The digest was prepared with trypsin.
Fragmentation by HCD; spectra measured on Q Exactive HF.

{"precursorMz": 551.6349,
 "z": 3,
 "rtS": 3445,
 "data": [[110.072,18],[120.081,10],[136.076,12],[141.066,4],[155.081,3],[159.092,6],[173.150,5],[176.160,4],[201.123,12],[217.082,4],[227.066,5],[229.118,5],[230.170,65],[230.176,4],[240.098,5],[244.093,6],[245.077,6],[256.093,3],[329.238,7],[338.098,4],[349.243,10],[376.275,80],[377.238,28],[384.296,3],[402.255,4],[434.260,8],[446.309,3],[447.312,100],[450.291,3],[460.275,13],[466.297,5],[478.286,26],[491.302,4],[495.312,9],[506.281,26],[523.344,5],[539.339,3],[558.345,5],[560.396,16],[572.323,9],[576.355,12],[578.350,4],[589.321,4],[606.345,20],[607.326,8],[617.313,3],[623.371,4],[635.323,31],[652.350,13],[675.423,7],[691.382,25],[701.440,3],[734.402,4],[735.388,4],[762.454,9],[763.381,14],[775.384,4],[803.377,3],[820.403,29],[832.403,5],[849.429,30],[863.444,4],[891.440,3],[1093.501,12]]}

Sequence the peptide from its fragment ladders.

Precursor (3+) at m/z 551.6349: neutral mass 1651.883 Da.

Starting from water plus a proton (19.018), the y series reads from the C-terminus:
y1 376.275: +357.257 = K(+229.16)
y2 447.312: +71.037 = A
y3 560.396: +113.084 = L/I
y4 675.423: +115.027 = D
y5 762.454: +87.031 = S
Remaining mass between the last y ion and MH+: 890.44 = a gap, not read here

b-ion series, N-terminus onward, starting at 1.007 (a proton):
b1 377.238: +376.231 = F with the terminal +229.16
b2 506.281: +129.043 = E
b3 635.323: +129.042 = E
b4 763.381: +128.058 = Q
b5 820.403: +57.022 = G
b6 891.440: +71.037 = A
b8 1093.501: +202.061 = a gap, perhaps A + M, or D + S
(MH+ - H2O) less the final b ion: 541.38 = a gap, not read here

It matches (tmt)-FEEQGASDLAK(tmt), which is 1651.882 Da by calculation. Note that the steps do not separate L from I.

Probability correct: 99%
Labelled peaks: 120.081 (immonium F), 201.123 (internal DL-CO), 229.118 (internal DL), 230.170 (intact tag), 349.243 (a1), 376.275 (y1), 377.238 (b1), 447.312 (y2), 478.286 (a2), 506.281 (b2), 560.396 (y3), 607.326 (a3), 617.313 (b3-H2O), 635.323 (b3), 675.423 (y4), 735.388 (a4), 762.454 (y5), 763.381 (b4), 803.377 (b5-NH3), 820.403 (b5), 863.444 (a6), 891.440 (b6), 1093.501 (b8)